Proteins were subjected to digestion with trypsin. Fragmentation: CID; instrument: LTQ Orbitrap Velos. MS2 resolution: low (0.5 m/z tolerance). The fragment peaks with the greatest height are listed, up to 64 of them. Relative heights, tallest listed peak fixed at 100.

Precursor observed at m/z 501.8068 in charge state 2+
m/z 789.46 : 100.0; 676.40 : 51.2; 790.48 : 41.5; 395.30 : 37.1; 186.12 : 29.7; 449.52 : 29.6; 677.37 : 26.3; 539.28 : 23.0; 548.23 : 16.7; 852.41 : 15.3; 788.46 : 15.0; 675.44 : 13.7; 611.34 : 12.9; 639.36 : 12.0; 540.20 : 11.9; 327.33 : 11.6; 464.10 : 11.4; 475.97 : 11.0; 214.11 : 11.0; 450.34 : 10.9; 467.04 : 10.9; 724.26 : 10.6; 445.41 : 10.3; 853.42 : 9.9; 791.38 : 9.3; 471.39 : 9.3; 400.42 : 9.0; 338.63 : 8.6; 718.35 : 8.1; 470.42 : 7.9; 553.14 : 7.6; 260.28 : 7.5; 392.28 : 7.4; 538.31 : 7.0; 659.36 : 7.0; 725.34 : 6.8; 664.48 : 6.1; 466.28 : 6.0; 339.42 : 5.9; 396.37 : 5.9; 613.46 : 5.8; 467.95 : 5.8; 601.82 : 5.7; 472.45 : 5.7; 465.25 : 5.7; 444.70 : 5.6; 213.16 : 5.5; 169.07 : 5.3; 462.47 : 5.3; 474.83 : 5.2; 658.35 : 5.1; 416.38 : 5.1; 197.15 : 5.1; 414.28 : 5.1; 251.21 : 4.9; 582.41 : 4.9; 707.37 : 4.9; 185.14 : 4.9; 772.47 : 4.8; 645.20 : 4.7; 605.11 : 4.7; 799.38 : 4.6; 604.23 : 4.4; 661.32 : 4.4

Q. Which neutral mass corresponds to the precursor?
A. The calculation (m/z − 1.00728) × 2 returns 1001.599 Da.

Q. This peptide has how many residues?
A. Peptide length = 8 residues.

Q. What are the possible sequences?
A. NVLHFLQK[Label:2H(4)]
Conf.: 99%

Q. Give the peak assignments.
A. 186.12 -> a2+, 197.15 -> b2-NH3+, 214.11 -> b2+, 338.63 -> y5++, 392.28 -> y3+, 395.30 -> y6++, 464.10 -> b4+, 539.28 -> y4+, 611.34 -> b5+, 658.35 -> y5-H2O+, 659.36 -> y5-NH3+, 676.40 -> y5+, 677.37 -> y5+ isotope, 707.37 -> b6-NH3+, 724.26 -> b6+, 772.47 -> y6-NH3+, 789.46 -> y6+, 790.48 -> y6+ isotope, 852.41 -> b7+, 853.42 -> b7+ isotope

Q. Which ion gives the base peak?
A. For m/z 789.46, the assignment is y6+: the last 6 residues (LHFLQK), charge 1+.